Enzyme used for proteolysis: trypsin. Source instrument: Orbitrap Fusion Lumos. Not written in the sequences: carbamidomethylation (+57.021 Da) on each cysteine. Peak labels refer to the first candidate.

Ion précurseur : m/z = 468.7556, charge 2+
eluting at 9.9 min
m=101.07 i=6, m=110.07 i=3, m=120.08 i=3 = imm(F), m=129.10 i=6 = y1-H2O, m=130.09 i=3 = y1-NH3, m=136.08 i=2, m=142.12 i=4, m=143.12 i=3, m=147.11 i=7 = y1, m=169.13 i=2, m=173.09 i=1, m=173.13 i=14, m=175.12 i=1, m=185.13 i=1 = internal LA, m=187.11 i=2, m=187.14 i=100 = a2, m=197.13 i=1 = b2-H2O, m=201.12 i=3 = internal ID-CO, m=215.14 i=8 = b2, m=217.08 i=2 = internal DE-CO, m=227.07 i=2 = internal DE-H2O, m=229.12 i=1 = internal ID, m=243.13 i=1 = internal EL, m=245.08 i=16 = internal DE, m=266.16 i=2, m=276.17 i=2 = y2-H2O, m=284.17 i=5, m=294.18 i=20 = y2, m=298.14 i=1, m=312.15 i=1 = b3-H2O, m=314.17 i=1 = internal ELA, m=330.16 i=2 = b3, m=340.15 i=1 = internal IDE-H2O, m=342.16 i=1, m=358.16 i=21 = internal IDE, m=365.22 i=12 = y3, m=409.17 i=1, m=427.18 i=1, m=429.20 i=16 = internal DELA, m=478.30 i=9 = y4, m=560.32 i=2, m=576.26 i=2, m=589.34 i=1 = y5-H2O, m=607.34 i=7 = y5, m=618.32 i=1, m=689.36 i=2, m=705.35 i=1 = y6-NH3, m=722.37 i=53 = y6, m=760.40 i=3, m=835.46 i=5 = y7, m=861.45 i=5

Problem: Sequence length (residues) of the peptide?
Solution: It has 8 residues.

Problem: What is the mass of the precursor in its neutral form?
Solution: Evaluating 2 × (m/z − 1.00728) gives 935.497 Da.

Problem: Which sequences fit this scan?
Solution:
1. TIDELAFK (99%)

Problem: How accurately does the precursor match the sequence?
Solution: Using the theoretical m/z of 468.7555, one obtains an error of +0.3 ppm.